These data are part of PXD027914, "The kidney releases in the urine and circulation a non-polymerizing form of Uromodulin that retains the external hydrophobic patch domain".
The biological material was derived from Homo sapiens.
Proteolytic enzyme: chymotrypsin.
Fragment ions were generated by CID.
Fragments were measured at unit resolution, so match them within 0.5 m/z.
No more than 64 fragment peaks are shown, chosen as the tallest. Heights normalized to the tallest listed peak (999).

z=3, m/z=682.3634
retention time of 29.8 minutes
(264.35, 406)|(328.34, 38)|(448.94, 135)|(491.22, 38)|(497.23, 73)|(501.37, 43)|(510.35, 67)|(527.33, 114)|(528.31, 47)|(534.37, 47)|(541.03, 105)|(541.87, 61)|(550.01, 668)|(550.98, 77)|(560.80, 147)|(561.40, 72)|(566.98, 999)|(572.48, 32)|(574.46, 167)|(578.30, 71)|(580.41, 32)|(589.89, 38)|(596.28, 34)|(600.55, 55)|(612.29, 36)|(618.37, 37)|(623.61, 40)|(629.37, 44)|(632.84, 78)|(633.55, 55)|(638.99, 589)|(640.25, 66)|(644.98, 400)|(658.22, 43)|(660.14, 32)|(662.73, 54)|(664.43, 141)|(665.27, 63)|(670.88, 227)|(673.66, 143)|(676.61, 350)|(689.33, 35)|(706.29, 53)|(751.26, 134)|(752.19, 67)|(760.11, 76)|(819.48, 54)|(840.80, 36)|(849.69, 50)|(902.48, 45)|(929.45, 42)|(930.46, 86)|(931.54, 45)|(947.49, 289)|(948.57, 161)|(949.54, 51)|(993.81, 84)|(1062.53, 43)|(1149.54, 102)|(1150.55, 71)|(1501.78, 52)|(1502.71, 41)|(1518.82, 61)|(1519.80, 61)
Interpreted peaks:
| m/z | ion |
|---|---|
| 819.48 | y7 |
| 947.49 | y8 +Q |
| 1062.53 | y9 +D |
| 1149.54 | y10 +S |
| 1518.82 | y13 +QLK |
| 760.11 | y13(2+) |
| 527.33 | b4 |
| 264.35 | b4(2+) |
| 328.34 | b5(2+) +Q |
| 448.94 | b7(2+) +LK |
| 550.01 | b9(2+) +SD |
| 849.69 | b14(2+) |
| 566.98 | b14(3+) |
| 929.45 | y8-H2O |
| 930.46 | y8-NH3 |
| 1501.78 | y13-NH3 |
| 510.35 | b4-NH3 |
| 541.03 | b9-H2O(2+) |
| 560.80 | b14-H2O(3+) |
| 638.99 | b16(3+) or y11(2+) |
| 676.61 | p-H2O(3+) |
| 528.31 | b4 M+1 |
| 931.54 | y8-NH3 M+1 |
| 948.57 | y8 M+1 |
| 1150.55 | y10 M+1 |
| 1502.71 | y13-NH3 M+1 |
| 1519.80 | y13 M+1 |
Peptide call: RRVDQLKSDQSRLDSEL (99%)
Monoisotopic mass: 2044.0661 Da | Explained intensity: 64% | Bond coverage: 7 of 16 | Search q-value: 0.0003 | Protein's organism: Homo sapiens | Measured neutral mass: 2044.068 Da | Cleavage: one end was not made by the enzyme | Residues the ladder does not order: R1-D4, L6-K7, S11-D14, S15-L17